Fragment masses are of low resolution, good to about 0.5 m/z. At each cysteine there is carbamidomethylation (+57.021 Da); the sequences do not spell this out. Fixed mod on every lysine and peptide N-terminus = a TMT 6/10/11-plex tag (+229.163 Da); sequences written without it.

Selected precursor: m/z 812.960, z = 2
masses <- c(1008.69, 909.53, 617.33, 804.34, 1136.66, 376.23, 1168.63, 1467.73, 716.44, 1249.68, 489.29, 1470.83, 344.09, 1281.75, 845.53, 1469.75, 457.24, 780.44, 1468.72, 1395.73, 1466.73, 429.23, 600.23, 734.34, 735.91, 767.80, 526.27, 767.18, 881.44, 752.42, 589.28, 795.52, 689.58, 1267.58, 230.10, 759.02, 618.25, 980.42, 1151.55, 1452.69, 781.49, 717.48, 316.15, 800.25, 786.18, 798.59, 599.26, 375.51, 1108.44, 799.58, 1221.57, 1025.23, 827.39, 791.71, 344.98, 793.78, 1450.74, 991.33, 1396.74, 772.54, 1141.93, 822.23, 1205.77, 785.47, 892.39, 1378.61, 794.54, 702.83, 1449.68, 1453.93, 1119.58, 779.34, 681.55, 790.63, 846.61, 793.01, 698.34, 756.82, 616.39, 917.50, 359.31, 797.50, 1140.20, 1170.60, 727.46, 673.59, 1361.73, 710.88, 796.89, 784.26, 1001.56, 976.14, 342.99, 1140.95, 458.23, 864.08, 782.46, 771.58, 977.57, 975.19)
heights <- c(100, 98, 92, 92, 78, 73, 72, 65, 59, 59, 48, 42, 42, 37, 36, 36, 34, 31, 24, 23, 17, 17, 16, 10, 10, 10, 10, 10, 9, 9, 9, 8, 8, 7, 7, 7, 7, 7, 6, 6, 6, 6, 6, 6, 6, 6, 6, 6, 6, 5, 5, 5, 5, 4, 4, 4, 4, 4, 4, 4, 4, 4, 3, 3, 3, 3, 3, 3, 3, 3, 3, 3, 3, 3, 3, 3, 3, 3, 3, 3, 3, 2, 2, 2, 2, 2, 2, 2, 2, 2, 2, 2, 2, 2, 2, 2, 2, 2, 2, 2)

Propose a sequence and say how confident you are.
NLCYEVQIK
Confidence: confident
Alternatives: none in contention

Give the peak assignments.
1008.69  y6
909.53  b5
617.33  y3 or b3
804.34  precursor-H2O++
1136.66  b7
376.23  y1
1168.63  y7
716.44  y4
1249.68  b8
489.29  y2
344.09  b1
1281.75  y8
845.53  y5
457.24  b2
780.44  b4
429.23  a2
600.23  b3-NH3
881.44  a5
752.42  a4
589.28  a3
1151.55  y7-NH3
781.49  b4 isotope
717.48  y4 isotope
316.15  a1
892.39  b5-NH3
1119.58  b7-NH3
846.61  y5 isotope
458.23  b2 isotope

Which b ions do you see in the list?
b1, b2, b4, b5, b7 and b8.

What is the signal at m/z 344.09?
The ion b1 gives the peak at m/z 344.09; it corresponds to the first residue (N), charge 1+.

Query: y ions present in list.
y1, y2, y4, y5, y6, y7 and y8.